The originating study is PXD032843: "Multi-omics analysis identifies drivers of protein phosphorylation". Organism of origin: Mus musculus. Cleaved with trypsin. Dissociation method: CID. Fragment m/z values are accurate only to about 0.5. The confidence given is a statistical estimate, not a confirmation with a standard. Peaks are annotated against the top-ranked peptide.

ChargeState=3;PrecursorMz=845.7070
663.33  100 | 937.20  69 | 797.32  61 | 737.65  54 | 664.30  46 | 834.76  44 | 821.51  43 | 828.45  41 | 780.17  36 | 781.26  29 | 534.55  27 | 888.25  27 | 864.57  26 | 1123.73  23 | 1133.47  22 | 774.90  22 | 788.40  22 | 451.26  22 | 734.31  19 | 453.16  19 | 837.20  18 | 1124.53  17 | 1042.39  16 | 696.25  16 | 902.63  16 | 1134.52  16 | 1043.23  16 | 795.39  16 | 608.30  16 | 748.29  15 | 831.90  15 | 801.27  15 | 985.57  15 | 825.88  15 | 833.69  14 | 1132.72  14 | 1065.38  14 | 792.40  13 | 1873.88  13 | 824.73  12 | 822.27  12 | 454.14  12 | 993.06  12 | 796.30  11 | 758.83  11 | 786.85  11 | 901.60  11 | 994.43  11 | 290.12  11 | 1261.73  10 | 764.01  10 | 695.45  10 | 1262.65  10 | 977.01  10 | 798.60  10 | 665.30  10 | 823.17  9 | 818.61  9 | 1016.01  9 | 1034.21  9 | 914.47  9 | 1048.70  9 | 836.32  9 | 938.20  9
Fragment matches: 290.12 y2; 453.16 y3; 663.33 y5; 734.31 y6; 864.57 y14^2+; 608.30 b3; 1133.47 b8; 1261.73 b9; 696.25 b10^2+; 901.60 b13^2+; 937.20 b14^2+; 985.57 b15^2+; 1042.39 b16^2+; 1123.73 b17^2+; 834.76 b12-H2O^2+; 993.06 b16-H3PO4^2+; 664.30 y5 13C; 1134.52 b8 13C; 1262.65 b9 13C
Shortlist:
* [TMTpro]-STDEAPDLQEES[Phospho]DAPLYDR (confidence 0.99)
Mods: a TMTpro tag on the N-terminus and phosphorylation on S12
Chemical formula: C97[13C]7H161N24[15N]2O45P
Calculated monoisotopic mass: 2534.1022 Da
Backbone bonds with an ion: 10 of 18
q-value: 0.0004
Source protein: Chloride intracellular channel protein (Clic5, A0A668KLB7)
Protein positions: 16-34
Order taken from the database: S1-D3, E4-A5, P6-L8, E11-D13, D18-R19